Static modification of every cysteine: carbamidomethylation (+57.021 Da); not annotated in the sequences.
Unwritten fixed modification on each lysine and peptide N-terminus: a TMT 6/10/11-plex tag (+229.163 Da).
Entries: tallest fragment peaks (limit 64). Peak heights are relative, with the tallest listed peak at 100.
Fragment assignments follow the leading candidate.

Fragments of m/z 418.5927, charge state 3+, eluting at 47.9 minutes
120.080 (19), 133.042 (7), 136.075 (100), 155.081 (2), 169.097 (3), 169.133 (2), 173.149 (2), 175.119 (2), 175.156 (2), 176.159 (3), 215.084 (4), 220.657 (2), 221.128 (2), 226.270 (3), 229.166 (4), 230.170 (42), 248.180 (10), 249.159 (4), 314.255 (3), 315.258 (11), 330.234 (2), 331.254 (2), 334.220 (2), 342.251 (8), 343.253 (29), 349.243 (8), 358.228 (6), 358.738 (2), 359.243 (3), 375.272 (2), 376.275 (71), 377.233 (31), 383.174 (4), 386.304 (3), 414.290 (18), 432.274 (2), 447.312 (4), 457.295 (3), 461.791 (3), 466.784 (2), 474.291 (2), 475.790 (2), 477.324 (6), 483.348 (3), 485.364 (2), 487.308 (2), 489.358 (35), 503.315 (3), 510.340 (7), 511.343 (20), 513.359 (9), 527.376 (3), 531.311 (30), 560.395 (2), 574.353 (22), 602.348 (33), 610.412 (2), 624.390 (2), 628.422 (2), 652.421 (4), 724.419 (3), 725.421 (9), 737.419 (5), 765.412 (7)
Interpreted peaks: 376.275 y1 +K, 489.358 y2 +L, 652.421 y3 +Y, 474.291 b2 +FP, 531.311 b3 +G, 602.348 b4 +A, 765.412 b5 +Y, 349.243 a1, 503.315 a3, 574.353 a4, 737.419 a5, 155.081 internal PG, 120.080 imm F, 136.075 imm Y, 230.170 whole tag
Peptide candidates: {"FPGAYLK": 0.99}
Molecular formula: C56[13C]8H98N10[15N]2O13
Precursor error: -1.8 ppm
From protein: Isoleucine--tRNA ligase, cytoplasmic (IARS1, P41252)
Residues: 279-285
Protein's organism: Homo sapiens
Precursor neutral mass: 1252.756 Da
Stretches of unproven order: F1-P2

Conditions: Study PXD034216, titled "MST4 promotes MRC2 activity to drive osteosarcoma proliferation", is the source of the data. Source organism: Homo sapiens. Sample conditions: strain: SaOS-2; material: osteosarcoma cells; tmt mix: MST4 overexpression and empty vector control, three replicates each. The enzyme used for digestion was trypsin. Fragmentation by HCD; spectra measured on Orbitrap Fusion.